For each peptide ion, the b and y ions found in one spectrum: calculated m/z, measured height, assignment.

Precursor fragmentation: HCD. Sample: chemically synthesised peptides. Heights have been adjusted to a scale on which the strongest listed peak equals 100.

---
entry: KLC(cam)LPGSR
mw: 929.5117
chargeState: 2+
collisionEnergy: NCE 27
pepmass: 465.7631
mz: [175.12, 242.19, 319.17, 345.17, 401.72, 402.22, 416.23, 515.30, 529.31, 669.38, 689.34, 756.41, 802.42]
rel: [4, 11, 1, 1, 2, 6, 45, 9, 21, 1, 100, 2, 67]
label: ["y(1)", "b(2)", "y(3)", "y(6)++", "y(7)++", "b(3)", "y(4)", "b(4)", "y(5)", "b(6)", "y(6)", "b(7)", "y(7)"]

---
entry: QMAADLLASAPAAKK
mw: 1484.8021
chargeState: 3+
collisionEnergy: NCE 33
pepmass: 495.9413
mz: [147.11, 257.67, 260.11, 275.21, 293.19, 331.14, 336.71, 346.24, 372.22, 402.18, 417.28, 428.77, 485.31, 514.33, 517.21, 542.82, 578.34, 585.37, 613.86, 630.29, 672.40, 679.38, 743.44, 814.41, 856.53, 969.61, 1084.64]
rel: [7, 31, 5, 14, 5, 3, 5, 10, 8, 2, 8, 7, 4, 100, 14, 9, 9, 24, 9, 38, 73, 1, 89, 1, 17, 1, 1]
label: ["y(1)", "y(5)++", "b(2)", "y(2)", "y(6)++", "b(3)", "y(7)++", "y(3)", "y(8)++", "b(4)", "y(4)", "y(9)++", "y(10)++", "y(5)", "b(5)", "y(11)++", "y(12)++", "y(6)", "y(13)++", "b(6)", "y(7)", "y(14)++", "y(8)", "b(8)", "y(9)", "y(10)", "y(11)"]

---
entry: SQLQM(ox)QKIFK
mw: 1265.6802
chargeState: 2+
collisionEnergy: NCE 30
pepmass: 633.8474
mz: [147.11, 216.10, 294.18, 329.18, 407.27, 457.24, 469.76, 487.26, 526.30, 535.36, 590.33, 604.28, 663.42, 732.33, 810.45, 860.43, 938.51, 973.51, 1051.60, 1120.58]
rel: [28, 100, 45, 22, 13, 2, 2, 2, 31, 8, 2, 6, 5, 5, 25, 7, 27, 16, 37, 10]
label: ["y(1)", "b(2)", "y(2)", "b(3)", "y(3)", "b(4)", "y(7)++", "b(8)++", "y(8)++", "y(4)", "y(9)++", "b(5)", "y(5)", "b(6)", "y(6)", "b(7)", "y(7)", "b(8)", "y(8)", "b(9)"]

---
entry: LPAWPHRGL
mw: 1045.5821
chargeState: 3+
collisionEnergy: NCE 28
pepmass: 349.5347
mz: [132.10, 211.14, 241.65, 290.17, 345.22, 383.21, 418.73, 467.26, 468.26, 482.28, 579.34, 765.42, 836.45]
rel: [3, 1, 4, 25, 5, 8, 4, 11, 1, 11, 100, 21, 16]
label: ["y(1)", "b(2)", "y(4)++", "y(5)++", "y(3)", "y(6)++", "y(7)++", "y(8)++", "b(4)", "y(4)", "y(5)", "y(6)", "y(7)"]

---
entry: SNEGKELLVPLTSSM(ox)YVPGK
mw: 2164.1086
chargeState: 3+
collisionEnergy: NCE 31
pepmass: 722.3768
mz: [147.11, 202.08, 204.13, 301.19, 331.12, 400.26, 436.23, 516.24, 598.30, 645.28, 710.35, 758.37, 797.39, 871.45, 884.42, 970.52, 985.47, 1098.55, 1195.60]
rel: [14, 6, 14, 100, 2, 4, 2, 4, 18, 4, 4, 13, 7, 37, 10, 64, 19, 4, 15]
label: ["y(1)", "b(2)", "y(2)", "y(3)", "b(3)", "y(4)", "b(8)++", "b(5)", "y(11)++", "b(6)", "y(6)", "b(7)", "y(7)", "b(8)", "y(8)", "b(9)", "y(9)", "y(10)", "y(11)"]

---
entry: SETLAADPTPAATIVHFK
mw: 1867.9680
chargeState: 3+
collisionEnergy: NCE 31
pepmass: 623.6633
mz: [147.11, 217.08, 294.18, 318.13, 431.24, 492.29, 502.25, 530.31, 542.81, 573.29, 591.34, 643.39, 648.85, 684.37, 688.31, 719.89, 744.44, 815.48, 886.42, 983.57, 1084.61, 1181.67]
rel: [24, 65, 11, 40, 17, 100, 18, 13, 4, 3, 39, 7, 16, 7, 6, 15, 18, 18, 28, 77, 5, 23]
label: ["y(1)", "b(2)", "y(2)", "b(3)", "y(3)", "y(9)++", "b(5)", "y(4)", "y(10)++", "b(6)", "y(11)++", "y(5)", "y(12)++", "y(13)++", "b(7)", "y(14)++", "y(6)", "y(7)", "b(9)", "y(9)", "y(10)", "y(11)"]

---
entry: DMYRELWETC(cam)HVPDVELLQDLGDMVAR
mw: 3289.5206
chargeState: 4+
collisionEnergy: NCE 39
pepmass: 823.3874
mz: [175.12, 246.16, 247.07, 345.22, 476.26, 497.73, 562.25, 566.24, 591.29, 612.77, 648.31, 680.35, 695.28, 761.32, 761.40, 808.37, 810.85, 859.38, 876.42, 916.89, 966.42, 994.45, 1004.48, 1030.95, 1084.53, 1087.49, 1117.57, 1123.49, 1224.54, 1230.65, 1384.57, 1521.62, 1620.69]
rel: [49, 13, 5, 11, 72, 2, 4, 3, 17, 2, 100, 1, 4, 30, 35, 14, 35, 6, 54, 23, 9, 13, 32, 22, 2, 5, 8, 13, 9, 2, 22, 8, 18]
label: ["y(1)", "y(2)", "b(2)", "y(3)", "y(4)", "b(7)++", "b(8)++", "b(4)", "y(5)", "b(9)++", "y(6)", "y(12)++", "b(5)", "b(11)++", "y(7)", "b(6)", "b(12)++", "b(13)++", "y(8)", "b(14)++", "b(15)++", "b(7)", "y(9)", "b(16)++", "y(19)++", "b(17)++", "y(10)", "b(8)", "b(9)", "y(11)", "b(10)", "b(11)", "b(12)"]

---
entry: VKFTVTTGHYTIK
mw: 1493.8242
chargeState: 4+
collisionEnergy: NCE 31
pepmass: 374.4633
mz: [147.11, 221.13, 228.17, 240.13, 260.20, 331.19, 359.70, 361.24, 375.24, 410.22, 460.75, 476.29, 486.27, 524.31, 575.36, 661.37, 718.39, 819.44, 920.48]
rel: [100, 22, 21, 11, 23, 39, 44, 20, 15, 66, 48, 32, 5, 47, 5, 28, 62, 18, 4]
label: ["y(1)", "y(5)+++", "b(2)", "y(6)+++", "y(2)", "y(5)++", "y(6)++", "y(3)", "b(3)", "y(7)++", "y(8)++", "b(4)", "b(9)++", "y(4)", "b(5)", "y(5)", "y(6)", "y(7)", "y(8)"]

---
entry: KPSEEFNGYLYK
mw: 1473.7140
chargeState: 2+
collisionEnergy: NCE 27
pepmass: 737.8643
mz: [147.11, 226.15, 310.18, 313.19, 423.26, 442.23, 445.21, 526.74, 571.27, 583.28, 586.32, 625.29, 643.34, 664.81, 673.82, 718.34, 757.39, 832.38, 889.41, 904.46, 1033.50, 1052.47, 1162.54, 1165.55, 1249.57, 1328.62, 1346.63]
rel: [46, 58, 98, 3, 28, 9, 3, 4, 12, 5, 5, 1, 19, 7, 100, 9, 12, 7, 14, 16, 15, 31, 17, 61, 49, 27, 75]
label: ["y(1)", "b(2)", "y(2)", "b(3)", "y(3)", "b(4)", "b(8)++", "b(9)++", "b(5)", "b(10)++", "y(4)", "y(10)++", "y(5)", "b(11)++", "y(11)++", "b(6)", "y(6)", "b(7)", "b(8)", "y(7)", "y(8)", "b(9)", "y(9)", "b(10)", "y(10)", "b(11)", "y(11)"]

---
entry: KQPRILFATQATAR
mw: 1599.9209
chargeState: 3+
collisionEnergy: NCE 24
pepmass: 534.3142
mz: [175.12, 257.16, 324.18, 347.20, 368.75, 418.24, 442.28, 477.80, 528.32, 546.30, 592.35, 627.87, 647.35, 672.89, 718.38, 736.92, 865.45]
rel: [8, 5, 6, 4, 5, 9, 5, 7, 39, 12, 7, 2, 13, 100, 7, 48, 5]
label: ["y(1)", "b(2)", "y(6)++", "y(3)", "b(6)++", "y(4)", "b(7)++", "b(8)++", "b(9)++", "y(5)", "b(10)++", "b(11)++", "y(6)", "y(12)++", "y(7)", "y(13)++", "y(8)"]